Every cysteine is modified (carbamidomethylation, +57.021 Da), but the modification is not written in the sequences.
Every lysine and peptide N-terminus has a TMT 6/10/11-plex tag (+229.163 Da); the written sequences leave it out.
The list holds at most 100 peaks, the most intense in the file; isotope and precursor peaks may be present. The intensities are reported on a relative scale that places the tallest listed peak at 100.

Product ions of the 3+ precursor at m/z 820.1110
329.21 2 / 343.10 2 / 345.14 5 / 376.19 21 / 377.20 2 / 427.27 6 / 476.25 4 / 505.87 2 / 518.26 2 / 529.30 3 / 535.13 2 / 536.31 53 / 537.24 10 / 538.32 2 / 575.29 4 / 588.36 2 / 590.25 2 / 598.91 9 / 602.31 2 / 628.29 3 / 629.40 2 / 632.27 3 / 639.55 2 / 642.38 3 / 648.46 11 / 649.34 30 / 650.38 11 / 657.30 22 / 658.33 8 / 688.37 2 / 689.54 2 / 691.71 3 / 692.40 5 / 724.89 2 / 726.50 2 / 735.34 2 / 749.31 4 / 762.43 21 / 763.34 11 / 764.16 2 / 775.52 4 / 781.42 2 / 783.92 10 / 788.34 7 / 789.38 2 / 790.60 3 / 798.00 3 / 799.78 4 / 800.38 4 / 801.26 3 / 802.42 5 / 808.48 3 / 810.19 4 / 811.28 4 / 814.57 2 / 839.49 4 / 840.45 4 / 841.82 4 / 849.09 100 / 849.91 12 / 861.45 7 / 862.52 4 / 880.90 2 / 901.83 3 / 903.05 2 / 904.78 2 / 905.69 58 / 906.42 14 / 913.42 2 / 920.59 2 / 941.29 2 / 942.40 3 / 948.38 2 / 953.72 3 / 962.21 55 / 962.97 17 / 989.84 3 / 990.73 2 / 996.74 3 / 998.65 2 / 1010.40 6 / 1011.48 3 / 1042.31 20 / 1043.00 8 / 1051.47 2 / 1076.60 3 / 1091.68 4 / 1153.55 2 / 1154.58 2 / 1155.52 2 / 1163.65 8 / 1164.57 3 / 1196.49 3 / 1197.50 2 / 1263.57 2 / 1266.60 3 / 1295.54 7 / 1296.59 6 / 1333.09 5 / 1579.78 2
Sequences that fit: {"DPSQPQQWVSSQVLLCK": 0.99}
Mods: only the fixed ones
Theoretical neutral mass: 2457.3092 Da
Matched intensity: 68%
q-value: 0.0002
Protein match: Transmembrane protein 201 (TMEM201, Q5SNT2)
Position in protein: 106-122
Organism: Homo sapiens
Measured neutral mass: 2457.311 Da
Order taken from the database: P2-S3, P5-Q7, S11-Q12
Annotated peaks: 849.09 -> b13^2+, 905.69 -> b14^2+, 962.21 -> b15^2+, 536.31 -> y2, 649.34 -> y3, 657.30 -> b4, 376.19 -> y1, 762.43 -> y4, 1042.31 -> b16^2+, 648.46 -> b9^2+, 650.38 -> y3 iso1, 763.34 -> y4 iso1, 537.24 -> y2 iso1, 598.91 -> b8^2+, 1163.65 -> y8, 658.33 -> b4 iso1, 861.45 -> y5, 1295.54 -> b9, 1296.59 -> b9 iso1, 1010.40 -> b7, 345.14 -> b1, 862.52 -> y5 iso1, 1196.49 -> b8, 1011.48 -> b7 iso1, 1164.57 -> y8 iso1, 529.30 -> b3, 1076.60 -> y7, 377.20 -> y1 iso1, 1579.78 -> b12-H2O, 1197.50 -> b8 iso1

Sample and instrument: The analysed material came from Homo sapiens. Protease used: trypsin. How were the spectra acquired? On Orbitrap Fusion, using CID. MS2 resolution: low (0.5 m/z tolerance).